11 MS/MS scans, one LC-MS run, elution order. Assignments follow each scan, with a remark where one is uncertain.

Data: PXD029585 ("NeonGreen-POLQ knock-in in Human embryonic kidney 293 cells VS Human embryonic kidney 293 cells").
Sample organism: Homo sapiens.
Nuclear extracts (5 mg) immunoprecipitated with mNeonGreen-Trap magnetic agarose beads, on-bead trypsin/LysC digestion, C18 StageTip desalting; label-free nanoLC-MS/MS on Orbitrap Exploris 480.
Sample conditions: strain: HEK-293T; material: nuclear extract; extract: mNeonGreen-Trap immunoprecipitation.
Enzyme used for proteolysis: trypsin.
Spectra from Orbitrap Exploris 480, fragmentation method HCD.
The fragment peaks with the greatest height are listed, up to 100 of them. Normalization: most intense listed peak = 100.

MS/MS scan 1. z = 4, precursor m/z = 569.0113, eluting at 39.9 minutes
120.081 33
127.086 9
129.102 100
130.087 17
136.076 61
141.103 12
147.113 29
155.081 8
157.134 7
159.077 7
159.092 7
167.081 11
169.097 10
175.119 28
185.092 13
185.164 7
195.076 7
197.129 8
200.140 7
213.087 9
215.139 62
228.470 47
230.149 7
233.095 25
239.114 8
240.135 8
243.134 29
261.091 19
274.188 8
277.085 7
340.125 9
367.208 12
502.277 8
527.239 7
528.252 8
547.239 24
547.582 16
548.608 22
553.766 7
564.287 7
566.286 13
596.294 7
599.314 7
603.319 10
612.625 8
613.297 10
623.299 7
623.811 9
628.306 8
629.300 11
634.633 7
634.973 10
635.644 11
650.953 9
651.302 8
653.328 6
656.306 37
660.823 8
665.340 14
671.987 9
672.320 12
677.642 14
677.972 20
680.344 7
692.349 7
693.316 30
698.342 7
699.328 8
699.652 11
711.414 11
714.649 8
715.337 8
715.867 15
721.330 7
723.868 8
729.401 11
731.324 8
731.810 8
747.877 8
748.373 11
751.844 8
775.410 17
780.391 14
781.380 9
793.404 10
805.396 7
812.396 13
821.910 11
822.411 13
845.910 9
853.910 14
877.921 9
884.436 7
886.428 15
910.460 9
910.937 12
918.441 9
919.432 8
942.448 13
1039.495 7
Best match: LEM(+15.99)EMEAARHEHQVMLM(+15.99)R (confidence 55%); LEM(+15.99)EMEAARHEHQVM(+15.99)LMR (confidence 35%)
Assigned peaks for the first candidate: 175.119 (y_1), 215.139 (a_2), 243.134 (b_2), 566.286 (y_4), 651.302 (b_16+++), 665.340 (y_5), 677.642 (y_16+++), 677.972 (y_16+++ isotope), 731.810 (b_12-H2O++), 747.877 (y_12++), 748.373 (y_12++ isotope), 793.404 (y_6), 812.396 (y_13++), 877.921 (y_14++), 942.448 (y_15++)

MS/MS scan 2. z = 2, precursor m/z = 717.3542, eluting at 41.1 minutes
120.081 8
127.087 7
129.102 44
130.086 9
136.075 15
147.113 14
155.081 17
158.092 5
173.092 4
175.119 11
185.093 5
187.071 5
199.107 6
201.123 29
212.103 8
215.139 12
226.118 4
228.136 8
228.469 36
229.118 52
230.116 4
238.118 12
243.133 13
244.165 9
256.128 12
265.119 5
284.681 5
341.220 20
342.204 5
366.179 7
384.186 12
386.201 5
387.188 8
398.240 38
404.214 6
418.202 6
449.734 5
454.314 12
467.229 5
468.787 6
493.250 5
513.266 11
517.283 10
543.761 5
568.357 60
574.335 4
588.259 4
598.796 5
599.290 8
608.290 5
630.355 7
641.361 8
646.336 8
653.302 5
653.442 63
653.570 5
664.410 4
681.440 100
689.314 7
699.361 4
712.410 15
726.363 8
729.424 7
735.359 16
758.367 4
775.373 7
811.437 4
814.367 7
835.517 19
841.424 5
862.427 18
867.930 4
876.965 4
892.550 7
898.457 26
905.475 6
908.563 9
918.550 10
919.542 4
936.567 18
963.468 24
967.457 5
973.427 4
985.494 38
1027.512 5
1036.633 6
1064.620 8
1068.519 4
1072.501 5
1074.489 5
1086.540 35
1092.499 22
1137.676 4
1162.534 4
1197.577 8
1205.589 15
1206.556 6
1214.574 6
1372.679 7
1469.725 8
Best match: VEIETSEEIQEK (confidence 99%)
Assigned peaks: 129.102 (y_1-H2O), 130.086 (y_1-NH3), 147.113 (y_1), 201.123 (a_2), 229.118 (b_2), 342.204 (b_3), 386.201 (y_3-H2O), 387.188 (y_3-NH3), 404.214 (y_3), 646.336 (y_5), 758.367 (y_6-NH3), 775.373 (y_6), 862.427 (y_7), 963.468 (y_8), 1074.489 (y_9-H2O), 1092.499 (y_9), 1205.589 (y_10)
Apparently also in the isolation window: RALLNLPGTQTSGEAKDGPPK (3+, m/z 717.39): 244.165 (y_2), 341.220 (y_3), 398.240 (y_4), 454.314 (b_4), 513.266 (y_5), 568.357 (b_5), 641.361 (y_6), 681.440 (b_6), 835.517 (b_8), 898.457 (y_9), 936.567 (b_9), 985.494 (y_10), 1064.620 (b_10), 1086.540 (y_11), 1469.725 (y_15)

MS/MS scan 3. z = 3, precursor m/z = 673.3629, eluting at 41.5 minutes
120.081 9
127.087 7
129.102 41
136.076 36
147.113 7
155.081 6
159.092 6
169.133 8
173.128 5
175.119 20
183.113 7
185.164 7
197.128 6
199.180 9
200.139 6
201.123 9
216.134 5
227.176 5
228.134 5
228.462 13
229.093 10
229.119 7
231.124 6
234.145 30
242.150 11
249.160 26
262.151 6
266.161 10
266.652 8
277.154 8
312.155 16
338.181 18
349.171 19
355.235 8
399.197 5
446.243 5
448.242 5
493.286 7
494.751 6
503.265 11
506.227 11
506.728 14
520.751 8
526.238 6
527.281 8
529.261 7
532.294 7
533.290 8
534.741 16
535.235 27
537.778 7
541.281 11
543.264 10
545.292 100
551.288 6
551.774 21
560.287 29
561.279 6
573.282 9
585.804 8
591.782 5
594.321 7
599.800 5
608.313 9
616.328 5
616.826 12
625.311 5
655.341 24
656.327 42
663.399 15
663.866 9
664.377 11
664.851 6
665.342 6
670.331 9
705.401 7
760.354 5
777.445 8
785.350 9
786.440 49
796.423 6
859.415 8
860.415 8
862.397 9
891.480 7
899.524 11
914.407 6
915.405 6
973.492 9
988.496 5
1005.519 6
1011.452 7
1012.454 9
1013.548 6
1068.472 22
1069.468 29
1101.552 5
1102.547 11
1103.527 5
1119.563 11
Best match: KHNLGINNNNILQPVDSK (confidence 99%)
Assigned peaks: 129.102 (y_1-H2O), 147.113 (y_1), 169.133 (int(PV-CO)), 197.128 (int(PV)), 199.180 (int(IL-CO)), 200.139 (int(NL-CO)), 216.134 (y_2-H2O), 227.176 (int(IL)), 228.134 (int(NL)), 229.093 (int(NN)), 234.145 (y_2), 242.150 (int(LQ)), 266.161 (b_2), 266.652 (b_5-H2O++), 312.155 (int(PVD)), 349.171 (y_3), 355.235 (int(ILQ)), 399.197 (int(GINN)), 446.243 (b_8++), 448.242 (y_4), 493.286 (b_4), 494.751 (b_9-NH3++), 503.265 (b_9++), 527.281 (y_5-H2O), 532.294 (b_5-H2O), 533.290 (b_5-NH3), 545.292 (y_5), 551.288 (b_10-H2O++), 551.774 (b_10-NH3++), 560.287 (b_10++), 608.313 (b_11-NH3++), 616.826 (b_11++), 655.341 (y_6-H2O), 656.327 (y_6-NH3), 663.399 (b_6), 664.377 (b_12-H2O++), 664.851 (b_12-NH3++), 777.445 (b_7), 786.440 (y_7), 891.480 (b_8), 899.524 (y_8), 988.496 (b_9-NH3), 1005.519 (b_9), 1013.548 (y_9), 1101.552 (b_10-H2O), 1102.547 (b_10-NH3), 1119.563 (b_10)

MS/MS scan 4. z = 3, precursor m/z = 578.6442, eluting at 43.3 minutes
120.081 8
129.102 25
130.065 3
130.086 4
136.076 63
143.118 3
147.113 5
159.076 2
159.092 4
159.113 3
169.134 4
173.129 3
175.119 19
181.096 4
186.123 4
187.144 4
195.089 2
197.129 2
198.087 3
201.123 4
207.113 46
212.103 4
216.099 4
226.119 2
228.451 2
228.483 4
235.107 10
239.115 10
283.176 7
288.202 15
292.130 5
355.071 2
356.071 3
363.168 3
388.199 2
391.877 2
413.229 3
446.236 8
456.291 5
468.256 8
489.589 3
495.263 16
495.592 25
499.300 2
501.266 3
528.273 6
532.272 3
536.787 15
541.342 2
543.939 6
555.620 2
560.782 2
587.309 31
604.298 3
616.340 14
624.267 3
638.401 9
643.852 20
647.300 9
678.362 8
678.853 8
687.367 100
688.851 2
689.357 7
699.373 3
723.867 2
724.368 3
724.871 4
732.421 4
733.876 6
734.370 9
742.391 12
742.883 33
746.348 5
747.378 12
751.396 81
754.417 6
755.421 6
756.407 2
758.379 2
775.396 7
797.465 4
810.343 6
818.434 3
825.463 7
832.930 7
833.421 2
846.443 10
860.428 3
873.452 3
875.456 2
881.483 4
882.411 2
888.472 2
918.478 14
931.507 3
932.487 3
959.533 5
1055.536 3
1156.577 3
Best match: INRAYEVLKDEDLR (confidence 99%)
Assigned peaks: 136.076 (immonium Y), 175.119 (y_1), 288.202 (y_2), 388.199 (y_6++), 532.272 (y_4), 647.300 (y_5), 723.867 (b_12++), 724.368 (b_12++ isotope), 724.871 (b_12++ 2nd isotope), 747.378 (b_6), 758.379 (y_6-NH3), 775.396 (y_6), 846.443 (b_7), 888.472 (y_7), 959.533 (b_8)

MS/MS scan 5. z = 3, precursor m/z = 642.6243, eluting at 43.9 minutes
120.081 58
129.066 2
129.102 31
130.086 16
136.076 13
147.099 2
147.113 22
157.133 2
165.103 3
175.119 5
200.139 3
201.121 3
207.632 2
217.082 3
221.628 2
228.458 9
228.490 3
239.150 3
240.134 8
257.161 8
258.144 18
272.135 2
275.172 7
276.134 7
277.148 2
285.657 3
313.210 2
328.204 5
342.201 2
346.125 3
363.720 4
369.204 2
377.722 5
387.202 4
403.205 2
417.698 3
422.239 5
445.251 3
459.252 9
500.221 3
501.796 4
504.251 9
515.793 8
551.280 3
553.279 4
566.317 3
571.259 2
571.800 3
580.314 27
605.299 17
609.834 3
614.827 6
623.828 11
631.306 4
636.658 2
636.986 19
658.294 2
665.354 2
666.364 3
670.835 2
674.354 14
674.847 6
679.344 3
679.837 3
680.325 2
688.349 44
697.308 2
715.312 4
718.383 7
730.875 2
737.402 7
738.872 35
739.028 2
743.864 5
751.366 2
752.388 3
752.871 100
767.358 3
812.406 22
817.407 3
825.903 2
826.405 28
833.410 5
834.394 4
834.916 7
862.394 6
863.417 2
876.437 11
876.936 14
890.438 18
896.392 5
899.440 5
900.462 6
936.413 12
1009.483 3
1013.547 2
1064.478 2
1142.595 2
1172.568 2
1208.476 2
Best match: FSHQASGFQCDLTTNNR (confidence 99%)
Assigned peaks: 120.081 (immonium F), 175.119 (y_1), 272.135 (y_2-NH3), 403.205 (y_3), 500.221 (b_4), 504.251 (y_4), 571.259 (b_5), 605.299 (y_5), 658.294 (b_6), 697.308 (b_7-H2O), 715.312 (b_7), 718.383 (y_6), 833.410 (y_7), 936.413 (y_8), 1064.478 (y_9), 1208.476 (b_11)
Apparently also in the isolation window: RREQLAYLESEEFQK (3+, m/z 642.66): 147.113 (y_1), 275.172 (y_2), 313.210 (b_2), 422.239 (y_3), 551.280 (y_4), 680.325 (y_5), 767.358 (y_6), 896.392 (y_7), 1009.483 (y_8)

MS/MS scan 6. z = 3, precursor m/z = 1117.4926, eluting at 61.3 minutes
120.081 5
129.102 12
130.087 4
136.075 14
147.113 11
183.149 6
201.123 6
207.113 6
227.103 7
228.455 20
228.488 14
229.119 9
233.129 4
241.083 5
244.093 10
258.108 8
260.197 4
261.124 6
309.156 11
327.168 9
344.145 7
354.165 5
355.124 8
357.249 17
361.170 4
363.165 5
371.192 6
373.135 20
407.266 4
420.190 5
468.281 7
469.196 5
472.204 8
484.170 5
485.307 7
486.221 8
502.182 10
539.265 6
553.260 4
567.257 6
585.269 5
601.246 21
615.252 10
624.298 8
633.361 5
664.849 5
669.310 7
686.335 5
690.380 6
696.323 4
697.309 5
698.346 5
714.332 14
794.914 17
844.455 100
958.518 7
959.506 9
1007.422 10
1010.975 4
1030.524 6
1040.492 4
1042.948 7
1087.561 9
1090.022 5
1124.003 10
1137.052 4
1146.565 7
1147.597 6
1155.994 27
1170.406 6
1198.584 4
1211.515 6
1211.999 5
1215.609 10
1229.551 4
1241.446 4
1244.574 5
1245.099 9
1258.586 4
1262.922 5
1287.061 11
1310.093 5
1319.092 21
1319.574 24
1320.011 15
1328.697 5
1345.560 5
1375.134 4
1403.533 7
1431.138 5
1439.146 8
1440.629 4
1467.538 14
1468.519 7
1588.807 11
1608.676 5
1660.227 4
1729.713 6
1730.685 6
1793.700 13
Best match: VEDQELPTQPEAPDEHQDM(+15.99)DADPGGPEFLK (confidence 99%)
Assigned peaks: 120.081 (immonium F), 129.102 (y_1-H2O), 130.087 (y_1-NH3), 147.113 (y_1), 201.123 (a_2), 229.119 (b_2), 260.197 (y_2), 309.156 (int(PGGP)), 327.168 (int(PTQ)), 344.145 (b_3), 355.124 (int(EDQ-H2O)), 371.192 (int(QEL)), 373.135 (int(EDQ)), 407.266 (y_3), 472.204 (b_4), 486.221 (int(DQEL)), 502.182 (int(EDQE)), 553.260 (int(PTQPE)), 585.269 (int(PGGPEF)), 601.246 (b_5), 624.298 (int(PTQPEA)), 633.361 (y_5), 686.335 (a_6), 690.380 (y_6), 696.323 (b_6-H2O), 697.309 (b_6-NH3), 714.332 (b_6), 844.455 (y_8), 1007.422 (y_18++), 1030.524 (y_10), 1040.492 (b_9), 1042.948 (y_19++), 1124.003 (y_21-CH4SO++), 1155.994 (y_21++), 1211.515 (y_22-NH3++), 1431.138 (y_26-H2O++)

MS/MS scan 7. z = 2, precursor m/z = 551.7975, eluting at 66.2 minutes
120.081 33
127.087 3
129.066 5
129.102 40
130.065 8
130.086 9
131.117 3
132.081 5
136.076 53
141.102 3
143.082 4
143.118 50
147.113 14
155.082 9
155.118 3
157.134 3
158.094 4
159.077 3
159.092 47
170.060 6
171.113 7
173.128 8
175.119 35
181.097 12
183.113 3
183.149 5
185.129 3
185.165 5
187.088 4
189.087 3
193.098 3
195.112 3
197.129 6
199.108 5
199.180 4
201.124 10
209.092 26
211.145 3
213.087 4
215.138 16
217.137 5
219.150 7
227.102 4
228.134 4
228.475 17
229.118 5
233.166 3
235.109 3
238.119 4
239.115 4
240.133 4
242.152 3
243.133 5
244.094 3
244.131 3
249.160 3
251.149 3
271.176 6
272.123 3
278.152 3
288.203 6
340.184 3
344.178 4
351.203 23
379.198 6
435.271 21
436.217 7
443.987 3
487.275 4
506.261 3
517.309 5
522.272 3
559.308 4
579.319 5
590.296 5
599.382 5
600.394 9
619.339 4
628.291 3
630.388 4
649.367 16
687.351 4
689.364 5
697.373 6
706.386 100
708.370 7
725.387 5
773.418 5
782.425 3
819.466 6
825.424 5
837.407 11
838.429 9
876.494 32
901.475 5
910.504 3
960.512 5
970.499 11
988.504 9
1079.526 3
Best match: EPGLGVDFIR (confidence 99%)
Assigned peaks: 120.081 (immonium F), 158.094 (y_1-NH3), 175.119 (y_1), 199.108 (a_2), 209.092 (b_2-H2O), 227.102 (b_2), 228.134 (int(GLG)), 271.176 (y_2-NH3), 272.123 (int(GVD)), 288.203 (y_2), 379.198 (b_4-H2O), 435.271 (y_3), 436.217 (b_5-H2O), 487.275 (y_9++), 649.367 (y_5), 689.364 (y_6-NH3), 706.386 (y_6), 819.466 (y_7), 876.494 (y_8)

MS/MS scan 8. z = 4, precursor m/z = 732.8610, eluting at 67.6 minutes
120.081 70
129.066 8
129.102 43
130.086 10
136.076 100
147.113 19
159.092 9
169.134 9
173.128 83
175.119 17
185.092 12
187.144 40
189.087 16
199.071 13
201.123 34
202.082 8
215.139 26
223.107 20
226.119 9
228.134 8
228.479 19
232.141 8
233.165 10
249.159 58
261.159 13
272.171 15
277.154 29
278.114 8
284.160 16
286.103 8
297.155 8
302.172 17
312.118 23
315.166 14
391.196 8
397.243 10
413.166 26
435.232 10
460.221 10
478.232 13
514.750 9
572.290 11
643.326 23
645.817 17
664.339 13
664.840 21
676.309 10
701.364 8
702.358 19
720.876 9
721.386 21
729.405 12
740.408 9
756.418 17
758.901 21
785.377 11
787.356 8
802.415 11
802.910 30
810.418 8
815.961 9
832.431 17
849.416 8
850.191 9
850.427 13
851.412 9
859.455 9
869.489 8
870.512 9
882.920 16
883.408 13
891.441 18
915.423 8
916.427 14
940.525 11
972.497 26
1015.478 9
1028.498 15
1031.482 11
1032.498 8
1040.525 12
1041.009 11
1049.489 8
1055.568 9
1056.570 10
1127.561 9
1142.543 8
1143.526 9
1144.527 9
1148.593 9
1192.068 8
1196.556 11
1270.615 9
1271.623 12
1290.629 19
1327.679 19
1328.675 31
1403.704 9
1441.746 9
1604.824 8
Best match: SITLMSSESSNQFLIYVHSKGEDVEK (confidence 99%)
Assigned peaks: 120.081 (immonium F), 129.102 (y_1-H2O), 130.086 (y_1-NH3), 136.076 (immonium Y), 147.113 (y_1), 173.128 (a_2), 201.123 (b_2), 284.160 (b_3-H2O), 297.155 (int(KGE-H2O)), 302.172 (b_3), 315.166 (int(KGE)), 397.243 (b_4-H2O), 514.750 (y_9++), 645.817 (y_11++), 676.309 (y_6), 702.358 (y_12++), 758.901 (y_13++), 832.431 (y_14++), 891.441 (y_8), 1028.498 (y_9), 1040.525 (y_18++), 1127.561 (y_10), 1192.068 (y_21++), 1290.629 (y_11), 1403.704 (y_12)
Apparently also in the isolation window: IYNSIYIGSQDALIAHYPR (3+, m/z 732.05): 175.119 (y_1), 272.171 (y_2), 277.154 (b_2), 391.196 (b_3), 435.232 (y_3), 572.290 (y_4), 643.326 (y_5), 756.418 (y_6), 1327.679 (y_12)

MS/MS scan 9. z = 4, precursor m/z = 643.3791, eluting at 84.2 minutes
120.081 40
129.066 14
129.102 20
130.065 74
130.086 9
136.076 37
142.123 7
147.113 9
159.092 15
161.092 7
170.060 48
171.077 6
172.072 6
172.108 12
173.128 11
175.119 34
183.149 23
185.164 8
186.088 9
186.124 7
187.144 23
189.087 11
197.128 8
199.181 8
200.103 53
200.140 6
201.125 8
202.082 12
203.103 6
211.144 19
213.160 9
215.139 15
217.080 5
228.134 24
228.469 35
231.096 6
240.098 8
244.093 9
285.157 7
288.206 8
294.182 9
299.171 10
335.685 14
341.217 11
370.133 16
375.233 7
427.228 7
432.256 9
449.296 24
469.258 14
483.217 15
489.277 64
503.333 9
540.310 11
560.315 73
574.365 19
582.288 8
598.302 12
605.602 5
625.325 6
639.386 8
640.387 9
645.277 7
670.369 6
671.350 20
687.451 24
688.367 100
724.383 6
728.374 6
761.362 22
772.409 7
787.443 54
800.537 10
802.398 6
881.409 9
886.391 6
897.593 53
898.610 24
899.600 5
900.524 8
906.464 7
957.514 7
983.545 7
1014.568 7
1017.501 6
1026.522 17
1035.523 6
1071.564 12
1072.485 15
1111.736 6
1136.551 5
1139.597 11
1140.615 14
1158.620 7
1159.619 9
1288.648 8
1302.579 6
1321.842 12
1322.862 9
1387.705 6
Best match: ITENGLEIEHIPITLPIIASLRK (confidence 90%)
Assigned peaks: 129.102 (y_1-H2O), 130.086 (y_1-NH3), 147.113 (y_1), 187.144 (a_2), 197.128 (b_2-H2O), 200.140 (y_3-NH3++), 215.139 (b_2), 449.296 (y_8++), 503.333 (y_4), 574.365 (y_5), 625.325 (b_11++), 687.451 (y_6), 772.409 (b_14-NH3++), 800.537 (y_7), 897.593 (y_8), 1111.736 (y_10), 1136.551 (b_10), 1321.842 (y_12)

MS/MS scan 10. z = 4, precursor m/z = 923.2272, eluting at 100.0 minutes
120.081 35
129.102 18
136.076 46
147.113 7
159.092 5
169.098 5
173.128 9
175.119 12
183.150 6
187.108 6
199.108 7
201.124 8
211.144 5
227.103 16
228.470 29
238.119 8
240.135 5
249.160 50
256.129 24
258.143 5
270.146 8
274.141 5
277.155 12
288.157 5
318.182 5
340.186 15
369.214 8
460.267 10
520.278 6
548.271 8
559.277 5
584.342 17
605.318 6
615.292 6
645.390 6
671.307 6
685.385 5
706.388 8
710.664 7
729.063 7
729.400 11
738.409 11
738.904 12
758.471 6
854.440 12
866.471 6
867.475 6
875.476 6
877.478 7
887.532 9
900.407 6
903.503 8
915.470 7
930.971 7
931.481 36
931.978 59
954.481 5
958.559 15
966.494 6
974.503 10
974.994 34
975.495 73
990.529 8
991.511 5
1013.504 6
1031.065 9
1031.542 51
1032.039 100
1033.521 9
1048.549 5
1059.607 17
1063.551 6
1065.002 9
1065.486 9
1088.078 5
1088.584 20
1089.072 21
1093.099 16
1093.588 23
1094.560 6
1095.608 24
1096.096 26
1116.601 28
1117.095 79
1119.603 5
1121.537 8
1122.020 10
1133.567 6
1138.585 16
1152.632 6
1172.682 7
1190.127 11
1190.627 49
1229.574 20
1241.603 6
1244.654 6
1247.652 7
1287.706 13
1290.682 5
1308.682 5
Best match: YLPELMAEKDSLDPSFTHAMQLLTAEIEKIQK (confidence 90%)
Assigned peaks: 120.081 (immonium F), 129.102 (y_1-H2O), 136.076 (immonium Y), 147.113 (y_1), 249.160 (a_2), 258.143 (y_2-NH3), 277.155 (b_2), 645.390 (y_5), 729.063 (y_19+++), 729.400 (y_19+++ isotope), 758.471 (y_6), 887.532 (y_7), 958.559 (y_8), 1059.607 (y_9), 1065.002 (b_19-NH3++), 1093.099 (y_19++), 1138.585 (y_30+++), 1172.682 (y_10)

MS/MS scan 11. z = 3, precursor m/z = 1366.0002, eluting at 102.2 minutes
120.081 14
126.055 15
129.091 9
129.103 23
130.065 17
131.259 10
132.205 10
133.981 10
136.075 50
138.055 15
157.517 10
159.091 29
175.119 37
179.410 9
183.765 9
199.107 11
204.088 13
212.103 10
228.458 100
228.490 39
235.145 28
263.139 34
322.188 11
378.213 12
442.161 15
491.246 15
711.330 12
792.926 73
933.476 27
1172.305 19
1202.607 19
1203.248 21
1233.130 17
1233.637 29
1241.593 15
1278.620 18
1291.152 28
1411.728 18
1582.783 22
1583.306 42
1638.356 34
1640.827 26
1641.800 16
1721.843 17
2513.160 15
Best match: YVIDYYDGGEVNKDYQFTILDVRPALDSLSAVWDR (confidence 90%)
Assigned peaks: 120.081 (immonium F), 136.075 (immonium Y), 159.091 (immonium W), 175.119 (y_1), 235.145 (a_2), 263.139 (b_2), 442.161 (int(DYY)), 491.246 (b_4), 792.926 (y_14++), 933.476 (y_8), 1233.130 (y_21++), 1233.637 (y_21++ isotope), 1278.620 (y_33+++), 1411.728 (y_24++), 1582.783 (y_28++), 1721.843 (y_30++)